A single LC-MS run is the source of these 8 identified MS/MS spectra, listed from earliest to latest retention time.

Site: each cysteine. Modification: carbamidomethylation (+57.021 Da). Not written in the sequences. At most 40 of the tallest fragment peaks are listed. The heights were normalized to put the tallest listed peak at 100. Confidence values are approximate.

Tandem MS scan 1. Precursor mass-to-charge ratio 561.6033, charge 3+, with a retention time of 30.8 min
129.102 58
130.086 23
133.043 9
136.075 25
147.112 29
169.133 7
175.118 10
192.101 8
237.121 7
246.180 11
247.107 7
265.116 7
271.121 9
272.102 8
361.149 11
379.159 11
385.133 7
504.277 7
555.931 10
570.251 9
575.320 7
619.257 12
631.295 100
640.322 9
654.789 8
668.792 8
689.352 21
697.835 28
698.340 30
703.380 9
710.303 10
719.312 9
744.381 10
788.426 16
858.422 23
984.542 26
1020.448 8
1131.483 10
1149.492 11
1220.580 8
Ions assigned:
147.112 → y1 +K
246.180 → y2 +V
703.380 → y6
640.322 → y10 2+
697.835 → y11 2+ +D
619.257 → b9 2+
668.792 → b10 2+ +V
719.312 → b11 2+ +T
129.102 → y1-H2O
130.086 → y1-NH3
271.121 → b2-H2O
272.102 → b2-NH3
710.303 → b11-H2O 2+
133.043 → a1
555.931 → p-NH3 3+
136.075 → imm(Y)
698.340 → y11 2+ isotope
Candidates, best first:
  CKDEQYRPCVTVK (99%)
Species: Mytilus edulis

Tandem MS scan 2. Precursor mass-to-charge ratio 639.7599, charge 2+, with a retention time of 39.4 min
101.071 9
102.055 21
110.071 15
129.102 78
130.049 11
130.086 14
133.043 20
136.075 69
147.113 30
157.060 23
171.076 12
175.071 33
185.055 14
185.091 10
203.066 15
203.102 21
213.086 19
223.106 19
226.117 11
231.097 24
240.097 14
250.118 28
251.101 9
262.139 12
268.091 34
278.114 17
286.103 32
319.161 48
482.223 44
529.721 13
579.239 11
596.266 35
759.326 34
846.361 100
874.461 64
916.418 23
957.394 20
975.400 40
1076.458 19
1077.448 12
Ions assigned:
147.113 → y1 +K
262.139 → y2 +D
319.161 → y3 +G
482.223 → y4 +Y
596.266 → y5 +N
759.326 → y6 +Y
846.361 → y7 +S
975.400 → y8 +E
1076.458 → y9 +T
203.066 → b2 +DS
129.102 → y1-H2O
130.086 → y1-NH3
579.239 → y5-NH3
957.394 → y8-H2O
529.721 → y9-H2O 2+
185.055 → b2-H2O
286.103 → b3-H2O
175.071 → a2
203.102 → int TE-CO
213.086 → int TE-H2O
223.106 → int SY-CO
231.097 → int TE
250.118 → int YN-CO
251.101 → int SY
278.114 → int YN
102.055 → imm(E)
136.075 → imm(Y)
Candidates, best first:
  DSTESYNYGDK (99%)
Species: Mytilus edulis

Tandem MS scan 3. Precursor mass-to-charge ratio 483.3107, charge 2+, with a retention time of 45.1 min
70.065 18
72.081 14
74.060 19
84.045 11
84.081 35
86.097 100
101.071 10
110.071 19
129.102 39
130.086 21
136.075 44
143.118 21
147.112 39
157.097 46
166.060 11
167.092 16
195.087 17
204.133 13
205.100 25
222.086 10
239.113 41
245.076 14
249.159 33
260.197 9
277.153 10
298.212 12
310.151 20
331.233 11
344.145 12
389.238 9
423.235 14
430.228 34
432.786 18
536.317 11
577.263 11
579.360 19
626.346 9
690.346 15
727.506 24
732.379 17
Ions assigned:
147.112 → y1 +K
260.197 → y2 +L
331.233 → y3 +A
727.506 → y7
432.786 → y8 2+ +H
239.113 → b2 +TH
310.151 → b3 +A
423.235 → b4 +I
536.317 → b5 +L
129.102 → y1-H2O
130.086 → y1-NH3
74.060 → a1
298.212 → int AIL
72.081 → imm(V)
84.081 → imm(K-NH3)
86.097 → imm(L/I)
110.071 → imm(H)
Candidates, best first:
  THAILVALK (99%)

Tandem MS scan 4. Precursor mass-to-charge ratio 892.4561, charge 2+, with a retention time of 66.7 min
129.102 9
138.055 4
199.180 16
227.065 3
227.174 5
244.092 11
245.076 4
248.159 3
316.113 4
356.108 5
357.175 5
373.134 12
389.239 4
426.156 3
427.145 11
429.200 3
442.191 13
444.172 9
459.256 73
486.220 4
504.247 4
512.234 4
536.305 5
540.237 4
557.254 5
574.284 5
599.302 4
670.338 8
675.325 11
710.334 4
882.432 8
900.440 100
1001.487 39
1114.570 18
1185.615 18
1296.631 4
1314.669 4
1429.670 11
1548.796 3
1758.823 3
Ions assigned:
248.159 → y2 +TK
459.256 → y4 +PN
574.284 → y5 +D
675.325 → y6 +T
900.440 → y8 +PQ
1001.487 → y9 +T
1114.570 → y10 +L
1185.615 → y11 +A
1429.670 → y13 +DE
227.174 → b2 +LI
599.302 → b5 +QDE
670.338 → b6 +A
129.102 → y1-H2O
557.254 → y5-NH3
882.432 → y8-H2O
1296.631 → y12-H2O
199.180 → a2
227.065 → int DE-H2O
244.092 → int QD
245.076 → int DE
316.113 → int DEA
357.175 → int IQD
373.134 → int QDE
429.200 → int DEAL
442.191 → int PQTD
444.172 → int QDEA
486.220 → int IQDE
Candidates, best first:
  LIQDEALTPQTDPNTK (99%)

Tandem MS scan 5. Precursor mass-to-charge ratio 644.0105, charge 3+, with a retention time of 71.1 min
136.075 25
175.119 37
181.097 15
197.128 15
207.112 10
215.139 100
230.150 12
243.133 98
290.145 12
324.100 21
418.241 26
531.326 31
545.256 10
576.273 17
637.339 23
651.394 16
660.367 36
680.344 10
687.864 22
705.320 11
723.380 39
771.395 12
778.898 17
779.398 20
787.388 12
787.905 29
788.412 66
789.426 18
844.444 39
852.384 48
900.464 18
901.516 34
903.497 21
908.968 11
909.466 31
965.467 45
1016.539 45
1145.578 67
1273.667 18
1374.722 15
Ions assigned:
175.119 → y1 +R
290.145 → y2 +D
418.241 → y3 +K
531.326 → y4 +I
660.367 → y5 +E
901.516 → y7 +LQ
1016.539 → y8 +D
1145.578 → y9 +E
1273.667 → y10 +K
637.339 → y10 2+
1374.722 → y11 +T
687.864 → y11 2+
723.380 → y12 2+ +A
787.905 → y13 2+ +E
844.444 → y14 2+ +I
908.968 → y15 2+ +E
243.133 → b2 +IE
771.395 → y6-NH3
778.898 → y13-H2O 2+
779.398 → y13-NH3 2+
215.139 → a2
230.150 → int TK
Candidates, best first:
  IEIEATKEDLQEIKDR (99%)
Species: Mytilus edulis

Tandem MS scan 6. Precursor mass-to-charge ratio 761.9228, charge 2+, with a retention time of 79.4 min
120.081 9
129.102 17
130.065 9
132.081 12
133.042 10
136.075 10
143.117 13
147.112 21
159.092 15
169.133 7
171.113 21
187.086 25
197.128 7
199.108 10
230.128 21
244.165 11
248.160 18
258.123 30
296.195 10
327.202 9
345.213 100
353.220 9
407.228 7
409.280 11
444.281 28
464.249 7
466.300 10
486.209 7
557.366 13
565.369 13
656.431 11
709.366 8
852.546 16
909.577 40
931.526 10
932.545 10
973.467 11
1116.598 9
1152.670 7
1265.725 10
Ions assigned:
147.112 → y1 +K
248.160 → y2 +T
345.213 → y3 +P
444.281 → y4 +V
557.366 → y5 +I
656.431 → y6 +V
909.577 → y9 +GPV
1265.725 → y12 +NNQ
258.123 → b2 +AW
486.209 → b4 +NN
129.102 → y1-H2O
327.202 → y3-H2O
230.128 → a2
169.133 → int PV-CO
171.113 → int PT-CO
197.128 → int PV
199.108 → int PT
296.195 → int PVV
353.220 → int GPVV
409.280 → int PVVI
159.092 → imm(W)
Candidates, best first:
  AWNNQGPVVIVPTK (99%)

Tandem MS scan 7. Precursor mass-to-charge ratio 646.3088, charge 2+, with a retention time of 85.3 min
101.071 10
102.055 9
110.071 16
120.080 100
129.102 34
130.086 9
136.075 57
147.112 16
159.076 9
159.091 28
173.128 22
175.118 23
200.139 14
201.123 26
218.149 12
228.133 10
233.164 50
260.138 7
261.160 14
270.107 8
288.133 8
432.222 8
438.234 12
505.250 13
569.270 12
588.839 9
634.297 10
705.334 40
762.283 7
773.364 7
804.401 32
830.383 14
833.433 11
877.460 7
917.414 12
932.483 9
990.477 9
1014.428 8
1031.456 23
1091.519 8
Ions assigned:
147.112 → y1 +K
218.149 → y2 +A
438.234 → y4 +GY
569.270 → y5 +M
773.364 → y7 +GF
830.383 → y8 +G
917.414 → y9 +S
1031.456 → y10 +N
261.160 → b2 +FL
129.102 → y1-H2O
130.086 → y1-NH3
200.139 → y2-H2O
201.123 → y2-NH3
1014.428 → y10-NH3
705.334 → b7-H2O
233.164 → a2
228.133 → int LN
120.080 → imm(F)
136.075 → imm(Y)
Candidates, best first:
  FLNSGGFMGYAK (99%)

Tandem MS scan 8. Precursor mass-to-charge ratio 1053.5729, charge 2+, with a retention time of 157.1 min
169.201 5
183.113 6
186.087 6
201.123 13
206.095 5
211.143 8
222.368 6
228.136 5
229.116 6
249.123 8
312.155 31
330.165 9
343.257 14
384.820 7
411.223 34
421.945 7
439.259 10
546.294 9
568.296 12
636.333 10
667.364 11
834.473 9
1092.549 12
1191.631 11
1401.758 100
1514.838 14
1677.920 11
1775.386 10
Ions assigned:
636.333 → y5
834.473 → y7 +VV
1092.549 → y9 +EE
1191.631 → y10 +V
1401.758 → y12 +PL
1514.838 → y13 +L
1677.920 → y14 +Y
229.116 → b2 +EV
330.165 → b3 +T
312.155 → b3-H2O
411.223 → b4-H2O
201.123 → a2
211.143 → int LP
568.296 → int PLVEE
667.364 → int PLVEEV
Candidates, best first:
  EVTVYLPLVEEVVNDFIK (99%)
Species: Mytilus edulis

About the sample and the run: Organism: Mytilus edulis. Sample conditions: material: digestive gland mitochondria; extract: phosphoprotein enrichment; treatment: hypoxia-reoxygenation (10 min anoxia, 15 min reoxygenation). Digestion was done with trypsin. The instrument in this experiment was Q Exactive.